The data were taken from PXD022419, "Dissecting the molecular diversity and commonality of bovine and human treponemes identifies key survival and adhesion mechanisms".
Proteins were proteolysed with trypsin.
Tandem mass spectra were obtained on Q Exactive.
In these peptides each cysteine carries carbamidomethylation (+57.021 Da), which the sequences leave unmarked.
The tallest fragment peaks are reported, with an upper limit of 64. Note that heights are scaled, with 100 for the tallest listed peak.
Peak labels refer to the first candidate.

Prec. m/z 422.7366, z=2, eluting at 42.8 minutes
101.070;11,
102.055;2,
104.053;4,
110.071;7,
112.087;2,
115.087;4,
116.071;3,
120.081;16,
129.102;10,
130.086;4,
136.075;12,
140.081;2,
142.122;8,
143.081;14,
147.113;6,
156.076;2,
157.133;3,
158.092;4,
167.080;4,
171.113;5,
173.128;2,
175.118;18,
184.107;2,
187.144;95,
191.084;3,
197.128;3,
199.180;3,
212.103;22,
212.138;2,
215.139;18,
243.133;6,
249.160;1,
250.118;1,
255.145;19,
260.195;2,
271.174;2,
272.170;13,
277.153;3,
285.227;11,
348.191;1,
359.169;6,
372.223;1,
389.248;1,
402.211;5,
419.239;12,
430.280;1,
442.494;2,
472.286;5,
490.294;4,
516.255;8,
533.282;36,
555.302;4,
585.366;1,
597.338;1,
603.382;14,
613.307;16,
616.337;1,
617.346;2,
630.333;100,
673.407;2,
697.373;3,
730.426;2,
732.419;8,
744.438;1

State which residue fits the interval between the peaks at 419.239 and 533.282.
The distance between the peaks is 114.043, which fits the residue mass of asparagine (N), 114.043.

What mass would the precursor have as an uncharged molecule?
Result 843.459 Da; calc: (m/z − 1.00728) × 2.

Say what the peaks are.
112.087 is Imm-R-17; 120.081 is Imm-F; 158.092 is y1-17; 175.118 is y1; 184.107 is int PN-28; 187.144 is a2; 197.128 is b2-18; 212.103 is int PN; 215.139 is b2; 255.145 is y2-17; 272.170 is y2; 359.169 is int PNF; 402.211 is y3-17; 419.239 is y3; 516.255 is y4-17; 533.282 is y4; 613.307 is y5-17; 630.333 is y5

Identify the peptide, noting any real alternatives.
1) TIPNFPR (prob. 99%)

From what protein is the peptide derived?
Adenosine deaminase (FUT82_15755, A0A0B7GX90, Treponema phagedenis), residues 35 to 41; the same sequence is also encoded elsewhere (other genes: 1).